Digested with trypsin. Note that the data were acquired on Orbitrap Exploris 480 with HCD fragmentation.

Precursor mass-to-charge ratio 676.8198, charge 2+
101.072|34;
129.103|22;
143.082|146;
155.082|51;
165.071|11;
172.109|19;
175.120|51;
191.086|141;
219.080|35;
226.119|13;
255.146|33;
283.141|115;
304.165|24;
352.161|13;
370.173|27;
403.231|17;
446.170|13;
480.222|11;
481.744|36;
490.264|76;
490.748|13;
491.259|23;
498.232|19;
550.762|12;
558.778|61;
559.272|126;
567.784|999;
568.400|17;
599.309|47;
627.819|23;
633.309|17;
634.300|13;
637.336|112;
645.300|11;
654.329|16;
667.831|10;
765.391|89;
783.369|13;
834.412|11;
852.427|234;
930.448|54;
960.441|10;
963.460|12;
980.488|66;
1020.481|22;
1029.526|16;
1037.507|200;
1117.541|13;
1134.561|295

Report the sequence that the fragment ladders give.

The precursor sits at m/z 676.8198 with charge 2+, so the neutral mass is 1351.625 Da.

From the C-terminus, the y series, with water plus one proton (19.018) as its origin:
y1 175.120: +156.102 = R
y2 304.165: +129.045 = E
y3 403.231: +99.066 = V
y4 490.264: +87.033 = S
y5 637.336: +147.072 = F
y6 765.391: +128.055 = Q
y7 852.427: +87.036 = S
y8 980.488: +128.061 = Q
y9 1037.507: +57.019 = G
y10 1134.561: +97.054 = P
From the final y ion to the full peptide (MH+): 218.07 = a gap that may be A + M(+15.99), or M + S (this step gives no order)

Result: (218.07 Da)PGQSQFSVER, incomplete where a mass is shown.

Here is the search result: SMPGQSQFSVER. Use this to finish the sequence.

SM accounts for the 218.07 gap (calc. 218.073).
Calculated mass 1351.619 Da; observed 1351.625 Da.

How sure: confident, 99%
Fragment assignments:
101.072  imm. Q
155.082  int PG
175.120  y1
191.086  a2
219.080  b2
283.141  int PGQ
304.165  y2
370.173  int PGQS
403.231  y3
481.744  y8-H2O 2+
490.264  y4
490.748  y8 2+
498.232  int PGQSQ
558.778  y10-H2O 2+
559.272  y10-NH3 2+
567.784  y10 2+
633.309  y11 2+
637.336  y5
645.300  int PGQSQF
765.391  y6
834.412  y7-H2O
852.427  y7
963.460  y8-NH3
980.488  y8
1020.481  y9-NH3
1037.507  y9
1117.541  y10-NH3
1134.561  y10